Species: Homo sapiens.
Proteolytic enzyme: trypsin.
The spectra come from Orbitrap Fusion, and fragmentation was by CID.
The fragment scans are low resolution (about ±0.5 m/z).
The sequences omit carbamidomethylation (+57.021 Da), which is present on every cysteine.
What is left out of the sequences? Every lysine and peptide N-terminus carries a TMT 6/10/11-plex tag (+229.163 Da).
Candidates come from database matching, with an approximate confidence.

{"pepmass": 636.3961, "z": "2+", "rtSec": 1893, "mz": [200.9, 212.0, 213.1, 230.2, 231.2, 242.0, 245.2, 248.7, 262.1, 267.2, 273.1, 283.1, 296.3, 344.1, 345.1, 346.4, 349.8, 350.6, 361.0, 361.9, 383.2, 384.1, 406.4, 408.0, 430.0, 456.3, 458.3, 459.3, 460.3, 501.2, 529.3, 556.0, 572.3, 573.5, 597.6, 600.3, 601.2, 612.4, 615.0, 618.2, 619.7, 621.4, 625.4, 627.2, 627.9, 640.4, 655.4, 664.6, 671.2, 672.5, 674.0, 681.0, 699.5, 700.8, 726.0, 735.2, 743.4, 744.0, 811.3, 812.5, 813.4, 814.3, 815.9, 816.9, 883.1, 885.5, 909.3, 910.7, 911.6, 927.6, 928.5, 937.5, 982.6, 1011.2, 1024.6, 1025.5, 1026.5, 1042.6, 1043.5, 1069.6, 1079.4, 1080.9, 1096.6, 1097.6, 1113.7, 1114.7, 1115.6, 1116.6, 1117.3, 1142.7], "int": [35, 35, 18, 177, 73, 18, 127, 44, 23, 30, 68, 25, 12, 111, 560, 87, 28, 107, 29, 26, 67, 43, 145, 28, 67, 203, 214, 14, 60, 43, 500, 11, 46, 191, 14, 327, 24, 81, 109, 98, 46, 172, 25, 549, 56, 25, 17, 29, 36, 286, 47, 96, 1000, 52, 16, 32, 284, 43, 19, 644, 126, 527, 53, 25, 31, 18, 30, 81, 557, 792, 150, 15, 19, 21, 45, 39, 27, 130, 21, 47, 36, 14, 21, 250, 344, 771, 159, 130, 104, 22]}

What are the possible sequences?
DLAAVLVVSR
Match confidence: secure, 99%

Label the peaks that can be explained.
245.2 y2-NH3
262.1 y2
345.1 b1
458.3 b2
459.3 b2 iso1
460.3 y4
501.2 a3
529.3 b3
572.3 a4
573.5 y5
600.3 b4
601.2 b4 iso1
627.2 prec-H2O^2
672.5 y6
699.5 b5
743.4 y7
812.5 b6
813.4 b6 iso1
814.3 y8
911.6 b7
927.6 y9
928.5 y9 iso1
1097.6 b9

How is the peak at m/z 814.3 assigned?
For m/z 814.3, the assignment is y8: the last 8 residues (AAVLVVSR), charge 1+.

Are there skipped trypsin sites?
None.